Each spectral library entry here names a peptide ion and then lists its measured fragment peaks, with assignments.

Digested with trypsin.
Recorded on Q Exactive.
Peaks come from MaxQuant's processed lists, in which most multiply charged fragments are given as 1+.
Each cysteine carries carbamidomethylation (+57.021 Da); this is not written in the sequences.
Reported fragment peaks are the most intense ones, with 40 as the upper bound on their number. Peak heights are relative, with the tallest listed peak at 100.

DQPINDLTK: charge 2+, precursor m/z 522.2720
110.071 5
115.050 8
129.065 9
129.101 15 y1-H2O
130.086 6 y1-NH3
133.060 100
136.075 8
141.102 7
147.112 12 y1
169.097 8
181.060 6
183.148 27
184.071 8
185.055 4
186.123 9
202.083 4
209.054 13
210.039 7
211.107 4
211.142 11
216.097 5 a2
226.081 9 b2-H2O
227.065 18 b2-NH3
228.134 10
230.076 4
244.092 23 b2
248.160 12 y2
301.058 7
325.185 6 int. PIN
340.186 4
343.159 6 int. IND
361.243 5 y3
440.210 21 int. PIND
444.207 4 int. NDLT
476.273 4 y4
525.298 4
590.311 25 y5
686.400 8
703.390 10 y6
800.448 70 y7
Chance of being right: 0.99

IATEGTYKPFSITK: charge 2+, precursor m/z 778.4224
110.071 16
112.087 9
120.080 21 F immonium
127.086 9
129.102 56 y1-H2O
130.085 22 y1-NH3
136.076 20 Y immonium
147.112 42 y1
155.081 9 int. AT-H2O
157.133 27 a2
158.092 10
159.076 11 int. GT
171.076 11
173.092 17 int. AT
175.118 43
185.091 10
185.127 43 b2
200.102 13
203.102 11 int. TE-CO
230.150 13 y2-H2O
231.098 18 int. TE
245.128 9 int. PF
248.159 37 y2
268.165 12 b3-H2O
292.165 10 int. YK
305.160 12
492.290 100 y8++
635.838 8 y11++
674.387 11 y6-H2O
677.354 8 y12-H2O++
692.393 69 y6
703.320 9
761.402 8
820.493 14 y7
983.546 8 y8
1141.618 26
1141.627 24 y10
1371.713 36 y12
1371.725 9
1442.736 16 y13
Chance of being right: 0.99

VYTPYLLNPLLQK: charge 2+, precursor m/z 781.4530
104.053 8
110.072 13
120.081 27
129.102 18 y1-H2O
130.086 13 y1-NH3
136.075 100 Y immonium
147.112 19 y1
171.113 10 int. TP-CO
175.118 10
181.096 8 int. TP-H2O
183.148 8 int. PL-CO
199.106 7 int. TP
199.180 6
211.144 9 int. PL
212.102 7 int. NP
233.128 41 int. PY-CO
235.144 82 a2
243.094 11
257.160 8 y2-H2O
258.144 18 y2-NH3
261.123 42 int. PY
263.138 60 b2
265.117 17 int. YT
275.171 14 y2
314.132 10
325.186 9 int. LNP
344.160 10
364.184 9 b3
374.206 29 int. PYL
388.254 15 y3
438.269 6 int. LLNP
452.285 9 int. PLLQ
584.305 7
598.390 47 y5
712.434 22 y6
825.514 34 y7
938.601 28 y8
1101.666 12 y9
1198.715 44 y10
1281.750 9 y11-H2O
Chance of being right: 0.99

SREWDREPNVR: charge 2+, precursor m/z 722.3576
110.071 3
112.086 1 R-NH3 immonium
115.086 2
157.107 2 y1-H2O
175.117 5 y1
227.113 4 b2-NH3
244.139 2 b2
274.189 1 y2
371.205 1 y3-NH3
485.279 11 y4
594.773 1
614.316 3 y5
621.300 1
674.282 15 b5
704.346 2
753.397 2 y6-NH3
770.422 7 y6
788.366 1
830.381 3 b6
942.400 2 b7-NH3
1170.524 1 b9
1182.547 2 y9-H2O
1269.592 6 b10
1287.598 22
1365.654 7
1383.665 26
1401.680 14
1408.660 17
1425.681 100
1443.698 91 precursor
Chance of being right: 0.99